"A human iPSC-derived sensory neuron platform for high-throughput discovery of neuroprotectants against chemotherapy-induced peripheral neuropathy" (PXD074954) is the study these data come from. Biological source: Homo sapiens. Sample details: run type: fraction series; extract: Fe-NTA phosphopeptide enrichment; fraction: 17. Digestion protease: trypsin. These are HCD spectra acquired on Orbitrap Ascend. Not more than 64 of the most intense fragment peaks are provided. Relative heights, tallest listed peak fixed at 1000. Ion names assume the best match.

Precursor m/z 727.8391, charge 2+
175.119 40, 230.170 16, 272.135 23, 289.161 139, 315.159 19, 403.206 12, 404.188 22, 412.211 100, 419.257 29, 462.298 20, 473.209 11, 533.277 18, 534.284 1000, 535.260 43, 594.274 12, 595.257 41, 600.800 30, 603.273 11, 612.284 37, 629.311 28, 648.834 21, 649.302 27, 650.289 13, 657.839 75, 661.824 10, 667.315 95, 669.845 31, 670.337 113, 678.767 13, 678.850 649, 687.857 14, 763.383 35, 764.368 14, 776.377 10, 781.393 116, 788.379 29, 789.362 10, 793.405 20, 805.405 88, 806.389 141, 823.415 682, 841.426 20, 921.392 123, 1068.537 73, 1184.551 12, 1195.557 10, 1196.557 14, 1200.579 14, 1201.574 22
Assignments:
175.119 y1
289.161 y2
404.188 y3
921.392 y7
419.257 b1
534.284 b2
272.135 y2-NH3
629.311 y5-H3PO4
315.159 y5-H3PO4 2+
823.415 y7-H3PO4
412.211 y7-H3PO4 2+
1068.537 b7-H3PO4
678.850 precursor-H3PO4 2+
Interpretation: [+304.2071]-NDPPS[+79.9663]RDNR (99%)
Modified residues: a TMTpro tag on the N-terminus and phosphorylation on S5
Chemical formula: C49[13C]7H93N18[15N]2O23P
Calculated monoisotopic mass: 1453.6636 Da
Precursor error: +0.1 ppm
Intensity explained: 71%
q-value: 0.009
Protein match: Kinesin-like protein KIF2A (KIF2A, O00139)
Protein positions: 103-111
Organism: Homo sapiens